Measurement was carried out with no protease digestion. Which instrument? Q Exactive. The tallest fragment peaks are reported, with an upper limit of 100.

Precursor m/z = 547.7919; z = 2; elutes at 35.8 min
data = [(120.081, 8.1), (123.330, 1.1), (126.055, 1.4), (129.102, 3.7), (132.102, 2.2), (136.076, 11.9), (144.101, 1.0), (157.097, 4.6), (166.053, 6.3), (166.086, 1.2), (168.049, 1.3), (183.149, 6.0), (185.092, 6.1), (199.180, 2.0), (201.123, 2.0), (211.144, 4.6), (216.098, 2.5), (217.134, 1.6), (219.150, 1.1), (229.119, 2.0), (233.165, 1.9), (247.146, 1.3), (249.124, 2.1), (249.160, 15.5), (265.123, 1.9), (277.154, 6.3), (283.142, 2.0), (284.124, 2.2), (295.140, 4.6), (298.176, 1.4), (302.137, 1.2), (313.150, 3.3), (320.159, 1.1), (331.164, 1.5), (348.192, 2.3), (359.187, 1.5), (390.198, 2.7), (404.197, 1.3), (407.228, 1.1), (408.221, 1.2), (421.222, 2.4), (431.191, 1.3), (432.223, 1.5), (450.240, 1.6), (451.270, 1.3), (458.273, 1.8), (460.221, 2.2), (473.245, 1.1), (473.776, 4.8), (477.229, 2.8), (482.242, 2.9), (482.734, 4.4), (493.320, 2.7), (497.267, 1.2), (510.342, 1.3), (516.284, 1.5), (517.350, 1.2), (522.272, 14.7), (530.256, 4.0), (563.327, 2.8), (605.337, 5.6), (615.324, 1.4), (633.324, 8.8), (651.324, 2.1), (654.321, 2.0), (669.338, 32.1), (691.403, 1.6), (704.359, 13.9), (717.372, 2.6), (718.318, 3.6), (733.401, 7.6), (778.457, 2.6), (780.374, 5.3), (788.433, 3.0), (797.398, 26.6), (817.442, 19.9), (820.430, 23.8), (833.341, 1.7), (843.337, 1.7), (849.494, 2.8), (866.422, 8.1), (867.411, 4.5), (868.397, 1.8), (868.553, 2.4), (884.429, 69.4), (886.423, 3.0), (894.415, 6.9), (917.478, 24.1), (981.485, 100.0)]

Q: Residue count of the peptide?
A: The peptide is 9 residues long.

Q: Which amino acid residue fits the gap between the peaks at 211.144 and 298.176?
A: The two peaks differ by 87.032; this matches serine (S), residue mass 87.032.

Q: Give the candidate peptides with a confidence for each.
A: IPSQFTRVM(ox)
Confidence: 99%

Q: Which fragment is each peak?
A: 166.053 -> y1, 265.123 -> y2, 421.222 -> y3, 522.272 -> y4, 669.338 -> y5, 797.398 -> y6, 884.429 -> y7, 981.485 -> y8, 211.144 -> b2, 298.176 -> b3, 201.123 -> y2-CH4SO, 404.197 -> y3-NH3, 458.273 -> y4-CH4SO, 605.337 -> y5-CH4SO, 651.324 -> y5-H2O, 733.401 -> y6-CH4SO, 780.374 -> y6-NH3, 390.198 -> y6-H2O++, 820.430 -> y7-CH4SO, 866.422 -> y7-H2O, 867.411 -> y7-NH3, 917.478 -> y8-CH4SO, 482.242 -> y8-H2O++, 482.734 -> y8-NH3++, 408.221 -> b4-H2O, 183.149 -> a2, 157.097 -> internal-PS-CO, 185.092 -> internal-PS, 216.098 -> internal-SQ, 249.124 -> internal-FT, 295.140 -> internal-PSQ-H2O, 313.150 -> internal-PSQ, 460.221 -> internal-PSQF, 717.372 -> internal-PSQFTR, 120.081 -> imm. F

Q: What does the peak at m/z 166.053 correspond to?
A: The signal at m/z 166.053 corresponds to y1, namely the last residue (M), charge 1+.

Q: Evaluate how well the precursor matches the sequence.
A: The expected m/z is 547.7868, making the error +9.3 ppm.